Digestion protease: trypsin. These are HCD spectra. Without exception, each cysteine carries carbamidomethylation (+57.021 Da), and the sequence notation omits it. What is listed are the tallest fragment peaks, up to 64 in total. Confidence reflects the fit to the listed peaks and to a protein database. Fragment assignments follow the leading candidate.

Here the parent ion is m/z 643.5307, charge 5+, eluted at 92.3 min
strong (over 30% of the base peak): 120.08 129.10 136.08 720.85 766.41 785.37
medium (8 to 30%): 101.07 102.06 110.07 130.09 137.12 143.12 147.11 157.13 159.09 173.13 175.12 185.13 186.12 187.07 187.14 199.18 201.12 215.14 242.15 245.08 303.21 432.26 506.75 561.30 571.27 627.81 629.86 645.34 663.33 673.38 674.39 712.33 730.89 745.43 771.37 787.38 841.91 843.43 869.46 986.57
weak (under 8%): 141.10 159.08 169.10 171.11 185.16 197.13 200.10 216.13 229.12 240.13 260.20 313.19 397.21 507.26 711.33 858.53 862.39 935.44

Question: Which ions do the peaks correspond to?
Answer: 175.12 is y(1) +R, 303.21 is y(2) +K, 432.26 is y(3) +E, 561.30 is y(4) +E, 674.39 is y(5) +L, 745.43 is y(6) +A, 986.57 is y(9) +GAL, 629.86 is y(12)^2+ +SGK, 673.38 is y(13)^2+ +S, 730.89 is y(14)^2+ +N(+0.98), 766.41 is y(15)^2+ +A, 506.75 is b(8)^2+, 571.27 is b(9)^2+ +E, 627.81 is b(10)^2+ +L, 663.33 is b(11)^2+ +A, 720.85 is b(12)^2+ +D, 785.37 is b(13)^2+ +E, 841.91 is b(14)^2+ +I, 712.33 is b(12)-17^2+, 157.13 is LA-28 internal, 159.08 is AD-28 internal, 185.13 is LA internal, 186.12 is GK internal, 187.07 is AD internal, 200.10 is QA internal, 242.15 is GAL internal, 245.08 is DE internal, 313.19 is GALA internal, 101.07 is Q immonium, 102.06 is E immonium

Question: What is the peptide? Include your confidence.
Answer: RQAQQERDELADEIAN(+0.98)SSGKGALALEEKR
Confidence: 0.99
Alternative assignments: none